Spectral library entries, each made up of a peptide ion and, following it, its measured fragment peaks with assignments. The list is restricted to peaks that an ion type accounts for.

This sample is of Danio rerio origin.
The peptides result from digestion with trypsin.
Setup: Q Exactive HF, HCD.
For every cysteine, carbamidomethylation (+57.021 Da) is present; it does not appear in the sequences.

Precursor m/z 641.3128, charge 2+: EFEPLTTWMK
Peak: 183.149, Intensity: 14 int. PL-CO
Peak: 211.144, Intensity: 14 int. PL
Peak: 249.124, Intensity: 50 a2
Peak: 259.107, Intensity: 23 b2-H2O
Peak: 277.120, Intensity: 13 b2
Peak: 278.155, Intensity: 12 y2
Peak: 438.734, Intensity: 27 y7²⁺
Peak: 464.232, Intensity: 21 y3
Peak: 666.326, Intensity: 27 y5
Peak: 876.466, Intensity: 100 y7
Confidence in the match: very strong, 99%

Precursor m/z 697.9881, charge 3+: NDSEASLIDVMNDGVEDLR
Peak: 175.120, Intensity: 33 y1
Peak: 288.203, Intensity: 67 y2
Peak: 532.272, Intensity: 76 y4
Peak: 688.367, Intensity: 78 y6
Peak: 803.389, Intensity: 51 y7
Peak: 917.422, Intensity: 100 y8
Peak: 945.409, Intensity: 43 b9
Peak: 1048.482, Intensity: 49 y9
Peak: 1262.555, Intensity: 43 y11
Confidence in the match: very strong, 99%